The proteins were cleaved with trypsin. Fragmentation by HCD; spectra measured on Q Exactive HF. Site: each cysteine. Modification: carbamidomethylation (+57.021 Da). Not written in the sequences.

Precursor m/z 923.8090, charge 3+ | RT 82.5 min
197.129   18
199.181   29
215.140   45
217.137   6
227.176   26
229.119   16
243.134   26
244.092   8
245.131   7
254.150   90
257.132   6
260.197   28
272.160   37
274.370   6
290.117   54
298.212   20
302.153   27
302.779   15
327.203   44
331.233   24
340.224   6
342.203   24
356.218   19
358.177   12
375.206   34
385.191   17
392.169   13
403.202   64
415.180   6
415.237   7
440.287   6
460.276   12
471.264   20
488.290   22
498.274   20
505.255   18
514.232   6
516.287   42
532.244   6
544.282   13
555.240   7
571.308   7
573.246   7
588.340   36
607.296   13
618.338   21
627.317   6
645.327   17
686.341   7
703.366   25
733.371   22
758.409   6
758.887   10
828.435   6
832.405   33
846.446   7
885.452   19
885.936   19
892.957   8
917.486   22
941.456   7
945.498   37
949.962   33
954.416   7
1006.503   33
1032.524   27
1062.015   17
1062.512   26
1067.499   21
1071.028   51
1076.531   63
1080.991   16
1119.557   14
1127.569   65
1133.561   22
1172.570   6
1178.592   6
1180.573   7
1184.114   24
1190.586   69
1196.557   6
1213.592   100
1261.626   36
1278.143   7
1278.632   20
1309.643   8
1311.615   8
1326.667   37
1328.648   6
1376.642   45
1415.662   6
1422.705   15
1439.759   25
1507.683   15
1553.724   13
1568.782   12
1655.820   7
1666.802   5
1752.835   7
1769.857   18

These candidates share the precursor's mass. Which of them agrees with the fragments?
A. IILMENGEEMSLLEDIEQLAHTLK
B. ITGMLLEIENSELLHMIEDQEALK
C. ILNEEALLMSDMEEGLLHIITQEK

(B)

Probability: 0.99
Interpreted peaks: y2 = 260.197, y3 = 331.233, y4 = 460.276, y5 = 588.340, y6 = 703.366, y7 = 832.405, y8 = 945.498, y9 = 1076.531, y10 = 1213.592, y10 2+ = 607.296, y11 = 1326.667, y12 = 1439.759, y13 = 1568.782, y14 = 1655.820, y14 2+ = 828.435, y15 = 1769.857, y15 2+ = 885.452, y16 2+ = 949.962, y17 2+ = 1006.503, y18 2+ = 1071.028, y19 2+ = 1127.569, y20 2+ = 1184.114, y22 2+ = 1278.143, y23 2+ = 1328.648, b2 = 215.140, b3 = 272.160, b4 = 403.202, b5 = 516.287, b7 = 758.409, y5-NH3 = 571.308, y6-NH3 = 686.341, y10-NH3 = 1196.557, y11-NH3 = 1309.643, y15-NH3 = 1752.835, y16-NH3 2+ = 941.456, y18-H2O 2+ = 1062.015, y18-NH3 2+ = 1062.512, b2-H2O = 197.129, b3-H2O = 254.150, b4-H2O = 385.191, b5-H2O = 498.274, a4 = 375.206, a5 = 488.290, int(LL-CO) = 199.181, int(ML-CO) = 217.137, int(LL) = 227.176, int(LE) = 243.134, int(EN) = 244.092, int(ML) = 245.131, int(TGM) = 290.117, int(GML) = 302.153, int(LLE) = 356.218, int(GMLL) = 415.237